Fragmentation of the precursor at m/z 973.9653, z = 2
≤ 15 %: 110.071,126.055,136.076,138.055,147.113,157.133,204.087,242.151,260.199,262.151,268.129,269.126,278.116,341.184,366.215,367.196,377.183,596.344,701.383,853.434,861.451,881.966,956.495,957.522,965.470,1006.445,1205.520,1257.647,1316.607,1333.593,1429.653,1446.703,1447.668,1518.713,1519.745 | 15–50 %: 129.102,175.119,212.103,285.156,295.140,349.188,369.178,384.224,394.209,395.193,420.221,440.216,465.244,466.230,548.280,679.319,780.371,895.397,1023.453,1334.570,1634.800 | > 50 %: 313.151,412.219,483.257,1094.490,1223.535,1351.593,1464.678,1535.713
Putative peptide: [Delta:H(2)C(2)]-QGTVALQEAQDTMQGTSR
Posterior probability: 90%
PTMs: an acetaldehyde adduct on the N-terminus
Matched intensity: 74%
Cleavages seen: 15 of 17
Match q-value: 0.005
Source protein: Laminin subunit beta-3 (LAMB3, Q13751)
Position in protein: 989-1006
Precursor neutral mass: 1945.916 Da
Residues the ladder does not order: Q1-G2, G15-T16
Ion assignments: 175.119 -> y1; 212.103 -> b2; 242.151 -> int LQ; 262.151 -> y2; 285.156 -> a3; 295.140 -> b3-H2O; 313.151 -> b3; 384.224 -> a4; 394.209 -> b4-H2O; 395.193 -> b4-NH3; 412.219 -> b4; 420.221 -> y4; 465.244 -> b5-H2O; 466.230 -> b5-NH3; 483.257 -> b5; 548.280 -> y5; 596.344 -> b6; 679.319 -> y6; 780.371 -> y7; 895.397 -> y8; 1023.453 -> y9; 1094.490 -> y10; 1205.520 -> y11-H2O; 1223.535 -> y11; 1333.593 -> y12-H2O; 1334.570 -> y12-NH3; 1351.593 -> y12; 1464.678 -> y13; 1535.713 -> y14

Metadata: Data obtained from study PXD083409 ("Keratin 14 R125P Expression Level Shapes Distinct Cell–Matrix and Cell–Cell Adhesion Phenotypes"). The biological material was derived from Homo sapiens. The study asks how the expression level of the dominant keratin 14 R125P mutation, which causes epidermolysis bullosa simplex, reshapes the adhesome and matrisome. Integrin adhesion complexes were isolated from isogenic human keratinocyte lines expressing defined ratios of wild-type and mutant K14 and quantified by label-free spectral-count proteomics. Sample details: material: integrin adhesion complexes from keratinocytes; time: 72 h culture; extract: DTBP-crosslinked integrin adhesion complex isolation, in-gel trypsin digestion. enzyme=trypsin. The mass spectrometer was Q Exactive HF.